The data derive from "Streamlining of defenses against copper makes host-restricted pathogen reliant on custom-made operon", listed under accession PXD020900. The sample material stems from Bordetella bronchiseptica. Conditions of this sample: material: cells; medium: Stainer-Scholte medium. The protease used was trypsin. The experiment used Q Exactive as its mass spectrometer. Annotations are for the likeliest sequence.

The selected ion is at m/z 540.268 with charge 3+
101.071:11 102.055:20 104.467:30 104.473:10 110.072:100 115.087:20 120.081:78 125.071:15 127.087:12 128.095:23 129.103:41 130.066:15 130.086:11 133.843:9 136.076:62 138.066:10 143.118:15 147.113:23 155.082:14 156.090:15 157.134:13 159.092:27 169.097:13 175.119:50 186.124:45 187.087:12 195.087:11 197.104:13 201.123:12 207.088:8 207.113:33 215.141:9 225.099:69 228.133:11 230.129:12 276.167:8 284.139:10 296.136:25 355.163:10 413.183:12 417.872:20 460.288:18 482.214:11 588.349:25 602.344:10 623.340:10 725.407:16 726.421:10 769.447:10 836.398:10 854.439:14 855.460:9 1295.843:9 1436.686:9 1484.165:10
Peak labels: {"y1": 175.12, "y2": 276.17, "y4": 460.29, "y5": 588.35, "y6": 725.41, "b2": 225.10, "b3": 296.14, "b4": 482.21, "y3-H2O^2+": 186.12, "b2-H2O": 207.09, "a2": 197.10, "internal-PWE": 413.18, "imm. Q": 101.07, "imm. E": 102.06, "imm. H": 110.07, "imm. W": 159.09}
Candidate: SHAWPWEHQALTR
Certainty: 0.99
Monoisotopic mass: 1617.7801 Da | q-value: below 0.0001 | Measured neutral mass: 1617.782 Da